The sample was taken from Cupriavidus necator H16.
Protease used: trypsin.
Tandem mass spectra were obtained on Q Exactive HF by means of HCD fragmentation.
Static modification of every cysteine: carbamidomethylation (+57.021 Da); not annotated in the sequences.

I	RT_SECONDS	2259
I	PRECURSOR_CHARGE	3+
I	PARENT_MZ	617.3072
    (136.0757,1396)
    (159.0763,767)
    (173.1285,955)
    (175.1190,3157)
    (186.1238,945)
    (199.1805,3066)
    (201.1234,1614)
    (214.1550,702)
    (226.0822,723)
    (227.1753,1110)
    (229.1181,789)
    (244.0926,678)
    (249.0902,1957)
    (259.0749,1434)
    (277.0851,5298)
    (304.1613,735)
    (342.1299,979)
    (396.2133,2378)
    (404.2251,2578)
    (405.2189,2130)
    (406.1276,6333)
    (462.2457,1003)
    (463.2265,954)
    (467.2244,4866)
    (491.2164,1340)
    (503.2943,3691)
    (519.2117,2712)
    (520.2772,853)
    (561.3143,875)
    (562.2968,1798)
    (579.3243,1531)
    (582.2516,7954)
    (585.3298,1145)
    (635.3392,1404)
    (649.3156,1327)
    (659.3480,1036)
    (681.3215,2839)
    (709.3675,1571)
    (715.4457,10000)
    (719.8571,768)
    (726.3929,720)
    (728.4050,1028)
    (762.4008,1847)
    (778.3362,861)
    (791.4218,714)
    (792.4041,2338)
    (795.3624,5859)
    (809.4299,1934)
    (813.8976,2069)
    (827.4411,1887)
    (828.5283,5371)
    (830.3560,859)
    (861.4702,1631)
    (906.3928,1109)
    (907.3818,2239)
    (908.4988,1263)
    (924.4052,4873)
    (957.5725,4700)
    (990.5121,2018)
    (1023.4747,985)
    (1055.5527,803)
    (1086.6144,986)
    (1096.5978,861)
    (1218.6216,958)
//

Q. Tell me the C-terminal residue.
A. R, that is, arginine.

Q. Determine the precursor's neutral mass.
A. From (m/z − 1.00728) × 3 we get 1848.900 Da.

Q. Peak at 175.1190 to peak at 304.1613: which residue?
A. The spacing of 129.0423 matches glutamate (E), whose residue mass is 129.0426.

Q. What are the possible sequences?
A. QLTHVFTVENVDYER
Assignment confidence: confident

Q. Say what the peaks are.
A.
582.2516 y4
795.3624 y6
924.4052 y7
467.2244 y3
175.1190 y1
681.3215 y5
907.3818 y7-NH3
405.2189 b7-H2O++
809.4299 b7-H2O
827.4411 b7
562.2968 b5-NH3
709.3675 b6-NH3
579.3243 b5
136.0757 Imm-Y
908.4988 b8-H2O
906.3928 y7-H2O
462.2457 b4-H2O
1023.4747 y8
463.2265 b4-NH3
561.3143 b5-H2O
778.3362 y6-NH3
1055.5527 b9
304.1613 y2
726.3929 b6
214.1550 a2
Probably mixed in: M(+15.99)EEIVIVSAAR/2 at m/z 617.33, with b2 277.0851, y4 404.2251, b3 406.1276, y5 503.2943, b4 519.2117, y7 715.4457, y8 828.5283, y9 957.5725, y10 1086.6144